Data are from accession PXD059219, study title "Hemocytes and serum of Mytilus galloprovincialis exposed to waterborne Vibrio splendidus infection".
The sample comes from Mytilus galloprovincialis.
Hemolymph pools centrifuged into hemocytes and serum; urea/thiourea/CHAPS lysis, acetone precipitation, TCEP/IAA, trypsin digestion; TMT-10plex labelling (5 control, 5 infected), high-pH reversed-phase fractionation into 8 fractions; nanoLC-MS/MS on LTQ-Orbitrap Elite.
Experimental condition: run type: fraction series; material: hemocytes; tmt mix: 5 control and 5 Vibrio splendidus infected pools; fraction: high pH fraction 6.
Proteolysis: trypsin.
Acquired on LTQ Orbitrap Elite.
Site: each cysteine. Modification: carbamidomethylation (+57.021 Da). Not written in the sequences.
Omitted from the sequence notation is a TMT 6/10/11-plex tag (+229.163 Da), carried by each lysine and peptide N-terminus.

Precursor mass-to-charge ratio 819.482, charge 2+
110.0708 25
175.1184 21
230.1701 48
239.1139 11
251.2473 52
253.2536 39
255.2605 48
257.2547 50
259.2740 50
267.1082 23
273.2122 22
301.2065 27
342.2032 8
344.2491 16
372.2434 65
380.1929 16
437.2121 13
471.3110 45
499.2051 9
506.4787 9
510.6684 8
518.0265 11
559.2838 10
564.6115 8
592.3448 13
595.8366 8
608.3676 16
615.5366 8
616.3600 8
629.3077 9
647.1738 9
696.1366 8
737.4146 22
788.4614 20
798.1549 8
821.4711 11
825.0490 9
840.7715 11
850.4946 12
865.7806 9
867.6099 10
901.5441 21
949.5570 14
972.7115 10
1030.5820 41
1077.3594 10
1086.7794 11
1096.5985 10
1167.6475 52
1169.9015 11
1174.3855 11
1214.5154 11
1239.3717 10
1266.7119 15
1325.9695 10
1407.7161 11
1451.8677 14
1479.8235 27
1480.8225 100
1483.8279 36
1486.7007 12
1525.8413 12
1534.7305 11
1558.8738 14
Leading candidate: AAVHEIVLVGGSTR
ID confidence: 0.99
Close rivals: nothing close
Modified residues: only the fixed ones | Chemical formula: C69[13C]4H125N20[15N]O21 | Calculated monoisotopic mass: 1636.9463 Da | Bond coverage: 8 of 13 | Neutral mass: 1636.949 Da
Labelled peaks:
m/z 175.1184: y1
m/z 788.4614: y8
m/z 901.5441: y9
m/z 1030.5820: y10
m/z 1167.6475: y11
m/z 1266.7119: y12
m/z 301.2065: b1
m/z 372.2434: b2
m/z 471.3110: b3
m/z 608.3676: b4
m/z 737.4146: b5
m/z 850.4946: b6
m/z 949.5570: b7
m/z 559.2838: y6-NH3
m/z 273.2122: a1
m/z 344.2491: a2
m/z 342.2032: internal EIV
m/z 380.1929: internal HEI
m/z 437.2121: internal AVHE
m/z 110.0708: imm H
m/z 230.1701: intact tag